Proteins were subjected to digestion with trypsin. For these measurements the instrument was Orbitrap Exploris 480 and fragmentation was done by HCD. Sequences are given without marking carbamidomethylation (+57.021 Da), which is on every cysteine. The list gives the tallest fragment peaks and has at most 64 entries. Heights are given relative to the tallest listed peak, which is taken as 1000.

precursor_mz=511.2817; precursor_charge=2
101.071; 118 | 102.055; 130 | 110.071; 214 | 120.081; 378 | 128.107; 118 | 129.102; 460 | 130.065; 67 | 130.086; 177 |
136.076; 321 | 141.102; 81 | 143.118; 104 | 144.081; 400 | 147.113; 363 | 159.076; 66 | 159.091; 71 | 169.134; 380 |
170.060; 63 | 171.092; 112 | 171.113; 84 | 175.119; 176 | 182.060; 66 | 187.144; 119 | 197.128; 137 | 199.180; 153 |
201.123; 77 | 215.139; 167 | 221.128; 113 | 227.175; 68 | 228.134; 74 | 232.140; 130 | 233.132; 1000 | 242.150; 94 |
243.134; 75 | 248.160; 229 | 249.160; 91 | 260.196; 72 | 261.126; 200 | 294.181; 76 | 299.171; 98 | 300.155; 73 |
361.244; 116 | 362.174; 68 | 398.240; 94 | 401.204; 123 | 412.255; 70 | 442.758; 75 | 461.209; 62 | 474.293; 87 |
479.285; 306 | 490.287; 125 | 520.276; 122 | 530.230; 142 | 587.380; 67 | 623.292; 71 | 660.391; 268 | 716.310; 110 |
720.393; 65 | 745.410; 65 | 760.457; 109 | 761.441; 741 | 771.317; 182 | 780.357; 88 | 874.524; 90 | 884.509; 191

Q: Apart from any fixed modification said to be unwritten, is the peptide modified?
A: Reportable modification: yes; oxidation on M1 and deamidation on Q6.

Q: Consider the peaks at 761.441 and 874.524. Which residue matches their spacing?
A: A residue mass of 113.084, that of leucine or isoleucine (L/I), matches the observed gap of 113.083.

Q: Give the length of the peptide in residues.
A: 9 residues long.

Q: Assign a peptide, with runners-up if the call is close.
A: M[Oxidation]ITGIQ[Deamidated]ITK, 99%

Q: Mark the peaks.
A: 233.132 -> a2; 761.441 -> y7; 129.102 -> y1-H2O; 147.113 -> y1; 479.285 -> precursor-CH4SO++; 660.391 -> y6; 248.160 -> y2; 261.126 -> b2; 130.086 -> y1-NH3; 197.128 -> b2-CH4SO; 490.287 -> y4; 401.204 -> int. TGIQ[Deamidated]; 361.244 -> y3; 874.524 -> y8; 300.155 -> int. GIQ[Deamidated]; 362.174 -> b3

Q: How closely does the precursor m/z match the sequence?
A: Theory gives m/z 511.2835; the error is then -3.6 ppm.

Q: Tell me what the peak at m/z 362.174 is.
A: m/z 362.174: b3, the first 3 residues (MIT), charge 1+.

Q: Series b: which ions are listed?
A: b2 and b3.

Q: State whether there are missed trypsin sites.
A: The peptide contains none.